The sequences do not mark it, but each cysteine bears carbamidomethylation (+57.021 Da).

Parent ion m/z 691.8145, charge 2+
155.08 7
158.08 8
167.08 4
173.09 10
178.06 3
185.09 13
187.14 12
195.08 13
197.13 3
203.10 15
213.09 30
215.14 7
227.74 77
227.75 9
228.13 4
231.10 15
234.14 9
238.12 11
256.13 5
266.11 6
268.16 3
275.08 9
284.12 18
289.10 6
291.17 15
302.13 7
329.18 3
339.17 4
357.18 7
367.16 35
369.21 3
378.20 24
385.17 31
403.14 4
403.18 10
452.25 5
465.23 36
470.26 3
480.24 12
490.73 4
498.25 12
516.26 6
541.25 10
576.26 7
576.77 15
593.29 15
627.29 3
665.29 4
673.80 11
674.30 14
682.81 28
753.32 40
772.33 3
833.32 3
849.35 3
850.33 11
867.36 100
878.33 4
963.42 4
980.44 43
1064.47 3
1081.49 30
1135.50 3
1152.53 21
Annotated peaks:
867.36  y8+
980.44  y9+
753.32  y7+
465.23  y5+
385.17  b4-H2O+
1081.49  y10+
213.09  b2-H2O+
682.81  precursor-H2O++
378.20  y4+
1152.53  y11+
284.12  b3-H2O+
291.17  y3+
231.10  b2+
593.29  y6+
576.77  y11++
203.10  a2+
498.25  b5-H2O+
187.14  int. TL-CO
850.33  y8-NH3+
173.09  int. TA
403.18  b4+
541.25  y10++
275.08  int. NC
234.14  y2+
576.26  y6-NH3+
215.14  int. TL
302.13  b3+
155.08  int. TA-H2O
289.10  int. CQ
516.26  b5+
963.42  y9-NH3+
490.73  y9++
228.13  int. LN
403.14  int. NCQ
1135.50  y11-NH3+
1064.47  y10-NH3+
627.29  y12++
329.18  int. TLN
772.33  b7-H2O+
849.35  y8-H2O+
197.13  int. TL-H2O
First choice: ETATLNCQSSGSK
Confidence in the match: very likely
Formula: C53H91N17O24S
Matched intensity: 71%
Backbone bonds with an ion: 11 of 12
Observed mass: 1381.614 Da

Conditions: The proteins were cleaved with trypsin. The technique used to fragment the peptides was HCD.